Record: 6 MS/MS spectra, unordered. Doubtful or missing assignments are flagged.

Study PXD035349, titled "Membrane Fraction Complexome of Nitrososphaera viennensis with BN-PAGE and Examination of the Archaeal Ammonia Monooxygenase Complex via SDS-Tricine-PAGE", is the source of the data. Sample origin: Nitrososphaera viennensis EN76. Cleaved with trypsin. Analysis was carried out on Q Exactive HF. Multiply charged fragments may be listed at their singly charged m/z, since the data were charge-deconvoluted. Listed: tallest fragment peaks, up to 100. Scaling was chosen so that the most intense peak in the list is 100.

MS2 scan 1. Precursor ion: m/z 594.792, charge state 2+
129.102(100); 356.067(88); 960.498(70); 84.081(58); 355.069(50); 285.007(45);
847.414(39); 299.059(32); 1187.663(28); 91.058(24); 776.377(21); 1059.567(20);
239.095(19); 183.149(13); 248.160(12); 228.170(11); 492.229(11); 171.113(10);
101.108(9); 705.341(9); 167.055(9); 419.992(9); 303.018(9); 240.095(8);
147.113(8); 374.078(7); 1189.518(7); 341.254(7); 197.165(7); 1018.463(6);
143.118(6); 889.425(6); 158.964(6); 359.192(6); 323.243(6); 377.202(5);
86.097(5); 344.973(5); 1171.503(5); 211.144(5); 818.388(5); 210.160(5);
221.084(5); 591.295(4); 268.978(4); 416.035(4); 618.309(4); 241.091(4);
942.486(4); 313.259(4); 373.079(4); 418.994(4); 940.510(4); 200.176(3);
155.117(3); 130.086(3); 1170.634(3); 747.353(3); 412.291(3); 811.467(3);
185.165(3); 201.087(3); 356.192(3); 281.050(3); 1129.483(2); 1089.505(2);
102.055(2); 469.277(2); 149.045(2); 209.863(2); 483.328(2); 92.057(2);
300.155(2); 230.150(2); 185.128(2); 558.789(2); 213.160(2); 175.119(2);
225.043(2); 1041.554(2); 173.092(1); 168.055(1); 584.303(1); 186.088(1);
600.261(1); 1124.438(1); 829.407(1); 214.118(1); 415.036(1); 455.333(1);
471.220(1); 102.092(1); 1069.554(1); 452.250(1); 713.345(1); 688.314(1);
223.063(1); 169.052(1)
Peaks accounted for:
  147.113 y1
  618.309 y5
  747.353 y6
  818.388 y7
  889.425 y8
  1018.463 y9
  1089.505 y10
  171.113 b2
  300.155 b3
  129.102 y1-H2O
  130.086 y1-NH3
  228.170 y2-H2O
  143.118 a2
  84.081 immonium K-NH3
  101.108 immonium K
  102.055 immonium E
Call: VAEAAENEEVK (0.90)
Formula: C49H81N13O21; Calculated mass: 1187.5670 Da; Precursor neutral mass: 1187.569 Da

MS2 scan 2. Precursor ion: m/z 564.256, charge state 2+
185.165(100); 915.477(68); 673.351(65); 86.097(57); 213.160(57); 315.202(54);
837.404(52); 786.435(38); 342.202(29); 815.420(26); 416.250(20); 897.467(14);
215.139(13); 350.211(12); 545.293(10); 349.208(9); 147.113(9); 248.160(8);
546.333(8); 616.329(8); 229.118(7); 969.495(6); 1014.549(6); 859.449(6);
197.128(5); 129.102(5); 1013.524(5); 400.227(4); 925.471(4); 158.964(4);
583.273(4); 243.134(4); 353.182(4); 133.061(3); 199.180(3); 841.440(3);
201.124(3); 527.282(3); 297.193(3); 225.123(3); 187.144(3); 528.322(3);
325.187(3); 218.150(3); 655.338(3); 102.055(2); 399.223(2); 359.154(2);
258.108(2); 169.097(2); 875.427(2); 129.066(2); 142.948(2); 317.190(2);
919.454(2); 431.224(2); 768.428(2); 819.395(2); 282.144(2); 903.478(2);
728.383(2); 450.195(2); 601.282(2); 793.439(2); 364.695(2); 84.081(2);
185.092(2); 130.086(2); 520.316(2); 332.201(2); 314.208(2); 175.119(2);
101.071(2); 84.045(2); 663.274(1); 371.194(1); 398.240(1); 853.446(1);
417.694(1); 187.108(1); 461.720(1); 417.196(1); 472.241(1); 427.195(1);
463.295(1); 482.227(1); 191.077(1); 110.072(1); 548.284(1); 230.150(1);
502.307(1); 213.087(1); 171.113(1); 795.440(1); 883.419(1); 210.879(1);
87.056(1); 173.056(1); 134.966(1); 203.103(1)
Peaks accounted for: no ion series assigned
Call: no peptide assigned
Precursor neutral mass: 1126.497 Da

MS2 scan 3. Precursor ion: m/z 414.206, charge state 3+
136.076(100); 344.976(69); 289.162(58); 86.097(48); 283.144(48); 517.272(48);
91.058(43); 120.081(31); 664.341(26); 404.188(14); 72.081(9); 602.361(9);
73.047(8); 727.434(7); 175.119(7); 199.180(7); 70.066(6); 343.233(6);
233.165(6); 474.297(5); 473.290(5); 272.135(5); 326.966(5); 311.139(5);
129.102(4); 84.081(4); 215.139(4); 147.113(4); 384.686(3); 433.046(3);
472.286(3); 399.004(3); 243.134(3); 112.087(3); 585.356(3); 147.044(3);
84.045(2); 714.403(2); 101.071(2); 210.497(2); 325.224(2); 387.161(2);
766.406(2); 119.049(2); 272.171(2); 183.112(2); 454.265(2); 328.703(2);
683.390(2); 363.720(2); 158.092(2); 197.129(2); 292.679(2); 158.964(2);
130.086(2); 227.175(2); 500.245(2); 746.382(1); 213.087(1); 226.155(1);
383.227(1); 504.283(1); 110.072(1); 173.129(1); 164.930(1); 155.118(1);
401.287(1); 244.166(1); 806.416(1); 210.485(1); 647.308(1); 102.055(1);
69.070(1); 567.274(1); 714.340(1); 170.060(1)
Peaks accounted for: no ion series assigned
Call: none found
Precursor neutral mass: 1239.596 Da

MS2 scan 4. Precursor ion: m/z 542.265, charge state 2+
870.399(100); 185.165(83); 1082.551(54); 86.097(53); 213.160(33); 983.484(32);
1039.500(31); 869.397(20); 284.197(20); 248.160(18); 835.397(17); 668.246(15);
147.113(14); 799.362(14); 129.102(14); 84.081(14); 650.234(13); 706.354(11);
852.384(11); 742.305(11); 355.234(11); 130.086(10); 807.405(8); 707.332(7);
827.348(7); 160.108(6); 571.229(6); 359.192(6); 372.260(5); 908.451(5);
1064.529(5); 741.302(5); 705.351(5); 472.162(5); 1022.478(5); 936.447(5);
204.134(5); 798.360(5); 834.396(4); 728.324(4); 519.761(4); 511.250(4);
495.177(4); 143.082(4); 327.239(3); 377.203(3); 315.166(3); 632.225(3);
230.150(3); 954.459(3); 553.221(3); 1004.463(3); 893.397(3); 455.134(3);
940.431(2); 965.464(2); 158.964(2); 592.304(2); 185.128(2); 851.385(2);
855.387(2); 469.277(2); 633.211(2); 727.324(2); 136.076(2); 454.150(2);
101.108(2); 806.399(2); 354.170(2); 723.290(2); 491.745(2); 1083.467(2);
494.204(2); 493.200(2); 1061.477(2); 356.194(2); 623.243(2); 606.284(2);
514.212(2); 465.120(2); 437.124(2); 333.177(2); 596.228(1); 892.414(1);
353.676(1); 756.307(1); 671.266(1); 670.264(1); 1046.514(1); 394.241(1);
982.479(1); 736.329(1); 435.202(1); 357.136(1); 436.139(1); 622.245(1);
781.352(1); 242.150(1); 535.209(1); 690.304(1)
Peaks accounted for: no ion series assigned
Call: no reliable match
Precursor neutral mass: 1082.515 Da

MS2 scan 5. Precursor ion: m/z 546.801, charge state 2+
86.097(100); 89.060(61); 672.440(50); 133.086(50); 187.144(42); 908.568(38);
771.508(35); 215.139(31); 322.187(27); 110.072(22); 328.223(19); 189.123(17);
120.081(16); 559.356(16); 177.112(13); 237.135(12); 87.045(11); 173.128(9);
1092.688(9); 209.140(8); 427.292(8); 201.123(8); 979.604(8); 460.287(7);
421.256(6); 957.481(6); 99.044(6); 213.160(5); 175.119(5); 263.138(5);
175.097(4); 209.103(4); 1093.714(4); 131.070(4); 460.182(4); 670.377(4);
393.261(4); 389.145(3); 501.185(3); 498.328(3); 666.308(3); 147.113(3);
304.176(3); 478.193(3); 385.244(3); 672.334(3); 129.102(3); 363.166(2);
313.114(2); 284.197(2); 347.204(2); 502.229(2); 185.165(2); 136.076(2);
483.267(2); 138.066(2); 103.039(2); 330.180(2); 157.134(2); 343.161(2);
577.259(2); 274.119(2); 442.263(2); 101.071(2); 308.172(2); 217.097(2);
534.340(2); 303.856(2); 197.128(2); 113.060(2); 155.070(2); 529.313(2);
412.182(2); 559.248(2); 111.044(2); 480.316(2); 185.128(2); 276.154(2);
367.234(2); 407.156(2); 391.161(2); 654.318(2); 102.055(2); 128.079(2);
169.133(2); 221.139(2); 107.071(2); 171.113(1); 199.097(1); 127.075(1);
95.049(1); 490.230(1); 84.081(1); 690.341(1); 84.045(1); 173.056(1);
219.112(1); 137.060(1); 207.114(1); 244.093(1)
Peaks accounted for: no ion series assigned
Call: no reliable match
Precursor neutral mass: 1091.587 Da

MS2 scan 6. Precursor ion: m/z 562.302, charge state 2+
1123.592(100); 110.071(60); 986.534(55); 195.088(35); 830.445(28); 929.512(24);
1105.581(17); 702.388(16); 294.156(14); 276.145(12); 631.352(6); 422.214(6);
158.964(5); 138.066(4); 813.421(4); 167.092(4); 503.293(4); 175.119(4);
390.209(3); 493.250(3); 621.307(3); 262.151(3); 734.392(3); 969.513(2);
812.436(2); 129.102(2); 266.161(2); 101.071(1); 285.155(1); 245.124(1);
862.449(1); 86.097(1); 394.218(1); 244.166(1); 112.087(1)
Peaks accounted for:
  175.119 y1
  986.534 y10
  969.513 y10-NH3
  1123.592 p
  285.155 internal ANV
  86.097 immonium L/I
  110.071 immonium H
  112.087 immonium R-NH3
Call: HNASIANVAAR (0.30)
Precursor neutral mass: 1122.589 Da